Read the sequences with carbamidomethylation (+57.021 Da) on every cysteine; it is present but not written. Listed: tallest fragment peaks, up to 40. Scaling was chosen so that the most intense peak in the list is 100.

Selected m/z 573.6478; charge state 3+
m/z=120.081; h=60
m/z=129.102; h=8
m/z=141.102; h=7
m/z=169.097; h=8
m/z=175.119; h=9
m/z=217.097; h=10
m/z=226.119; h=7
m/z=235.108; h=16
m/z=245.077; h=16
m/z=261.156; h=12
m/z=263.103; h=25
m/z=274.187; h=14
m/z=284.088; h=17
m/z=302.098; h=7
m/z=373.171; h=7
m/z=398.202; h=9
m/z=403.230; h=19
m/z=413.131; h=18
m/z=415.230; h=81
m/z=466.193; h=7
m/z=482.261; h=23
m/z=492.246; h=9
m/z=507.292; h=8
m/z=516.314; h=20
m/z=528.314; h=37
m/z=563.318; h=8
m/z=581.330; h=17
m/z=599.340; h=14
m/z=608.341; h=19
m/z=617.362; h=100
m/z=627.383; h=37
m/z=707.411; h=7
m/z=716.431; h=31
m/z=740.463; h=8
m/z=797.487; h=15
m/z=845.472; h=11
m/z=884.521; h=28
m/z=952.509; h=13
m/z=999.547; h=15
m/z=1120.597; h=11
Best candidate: PSTLTVPAGSTVTFVNK
Probability: 90%
Elemental formula: C77H127N19O25
Mass error: -2.0 ppm
Cleavages seen: 6 of 16
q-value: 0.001
Measured neutral mass: 1717.922 Da
Order not fixed by the main ion series: P1-V6, P7-A8, G9-T11, F14-V15, N16-K17
Peak labels: Imm-F at 120.081, y1-H2O at 129.102, internal PAG at 226.119, y2 at 261.156, b5-H2O at 482.261, y4 at 507.292, b6-H2O at 581.330, b6 at 599.340, y5 at 608.341, y6 at 707.411, y9 at 952.509, y11 at 1120.597

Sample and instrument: Sampled organism(s): Candidatus Nitrosocaldus cavascurensis. The sample: material: cell membrane fraction; medium: freshwater medium with 1 mM ammonium chloride and 1 mM pyruvate; setting: bioreactor batch culture at 68 °C, pH 7.0; extract: n-dodecyl-beta-D-maltoside solubilized membrane proteins, blue-native PAGE gel bands. Proteolysis: trypsin. The peptides were measured on Q Exactive HF. Fragments with a clear isotope pattern were recalculated as singly charged ions.